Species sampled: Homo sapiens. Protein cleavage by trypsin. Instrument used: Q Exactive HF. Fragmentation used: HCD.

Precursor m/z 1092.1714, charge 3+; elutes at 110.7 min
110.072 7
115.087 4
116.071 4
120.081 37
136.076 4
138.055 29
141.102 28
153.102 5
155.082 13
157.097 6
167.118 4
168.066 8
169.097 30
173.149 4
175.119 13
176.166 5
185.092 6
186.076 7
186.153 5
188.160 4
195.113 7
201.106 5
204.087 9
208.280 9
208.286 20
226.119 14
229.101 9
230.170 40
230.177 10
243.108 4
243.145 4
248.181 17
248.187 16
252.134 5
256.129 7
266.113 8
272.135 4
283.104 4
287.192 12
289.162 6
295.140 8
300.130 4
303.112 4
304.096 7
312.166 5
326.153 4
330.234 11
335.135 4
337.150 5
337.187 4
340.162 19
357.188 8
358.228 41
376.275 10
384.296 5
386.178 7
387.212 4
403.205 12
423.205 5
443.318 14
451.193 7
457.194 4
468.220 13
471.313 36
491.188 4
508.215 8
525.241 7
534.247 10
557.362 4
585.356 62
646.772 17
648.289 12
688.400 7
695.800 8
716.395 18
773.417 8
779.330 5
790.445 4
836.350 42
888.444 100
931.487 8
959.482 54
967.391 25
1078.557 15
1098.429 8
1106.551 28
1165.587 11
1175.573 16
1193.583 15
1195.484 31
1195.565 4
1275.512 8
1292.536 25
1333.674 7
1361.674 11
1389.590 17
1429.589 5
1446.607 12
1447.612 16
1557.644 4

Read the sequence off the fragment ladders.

The neutral mass is 3273.492 Da for the 3+ precursor at m/z 1092.1714.

The y series is read from the C-terminus and starts from water plus a proton (19.018):
y1 175.119: +156.101 = R
y2 289.162: +114.043 = N
y3 403.205: +114.043 = N
y4 534.247: +131.042 = M
y5 648.289: +114.042 = N
y6 779.330: +131.041 = M
y7 836.350: +57.020 = G
y8 967.391: +131.041 = M
y9 1098.429: +131.038 = M
y10 1195.484: +97.055 = P
y11 1292.536: +97.052 = P
y12 1389.590: +97.054 = P
y13 1446.607: +57.017 = G
MH+ exceeds the last y ion by 1827.89, corresponding to a stretch of undetermined residues

b series from the N-terminal end, starting value H+ (1.007):
b1 287.192: +286.185 = G with the terminal +229.16
b2 358.228: +71.036 = A
b3 471.313: +113.085 = L/I
b4 585.356: +114.043 = N
b5 716.395: +131.039 = M
b6 773.417: +57.022 = G
b7 888.444: +115.027 = D
b8 959.482: +71.038 = A
b9 1106.551: +147.069 = F
b10 1193.583: +87.032 = S
b12 1361.674: +168.091 = a gap, perhaps A + P

b 1361.674 plus y 1446.607 differs from the neutral mass plus two protons by 467.23 = a stretch of undetermined residues

So far the sequence reads (+229.16)-GALNMGDAFS[168.091][467.23]GPPPMMGMNMNNR, with masses in place of the unread parts. Read L as L or I.

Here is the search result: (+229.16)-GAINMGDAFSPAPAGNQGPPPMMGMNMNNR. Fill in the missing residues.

PA accounts for the 168.091 gap (calc. 168.090).
PAGNQ accounts for the 467.23 gap (calc. 467.213).
Total: 3273.481 Da calculated, 3273.492 Da from the precursor.

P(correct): 99%
Fragment assignments:
immonium F: 120.081
internal-PA-CO: 141.102
internal-GP: 155.082
internal-SP-CO: 157.097
internal-PP-CO: 167.118
internal-PA: 169.097
y1: 175.119
internal-SP: 185.092
internal-PP: 195.113
internal-PM-CO: 201.106
internal-PAG: 226.119
internal-PM: 229.101
tag ion: 230.170
internal-NQ: 243.108
internal-GPP: 252.134
internal-SPA: 256.129
y2-NH3: 272.135
b1: 287.192
y2: 289.162
internal-GNQ: 300.130
internal-NMG: 303.112
internal-MGD: 304.096
internal-PPM: 326.153
a2: 330.234
internal-PAPA: 337.187
internal-PAGN: 340.162
b2: 358.228
y3-NH3: 386.178
y3: 403.205
internal-PPPM: 423.205
a3: 443.318
internal-PPMM: 457.194
internal-PAGNQ: 468.220
b3: 471.313
internal-PAGNQG: 525.241
y4: 534.247
a4: 557.362
b4: 585.356
y11++: 646.772
y5: 648.289
a5: 688.400
b5: 716.395
b6: 773.417
y6: 779.330
y7: 836.350
b7: 888.444
a8: 931.487
b8: 959.482
y8: 967.391
a9: 1078.557
y9: 1098.429
b9: 1106.551
a10: 1165.587
b10-H2O: 1175.573
b10: 1193.583
y10: 1195.484
y11-NH3: 1275.512
y11: 1292.536
a12: 1333.674
b12: 1361.674
y12: 1389.590
y13-NH3: 1429.589
y13: 1446.607
y13 M+1: 1447.612
y14-NH3: 1557.644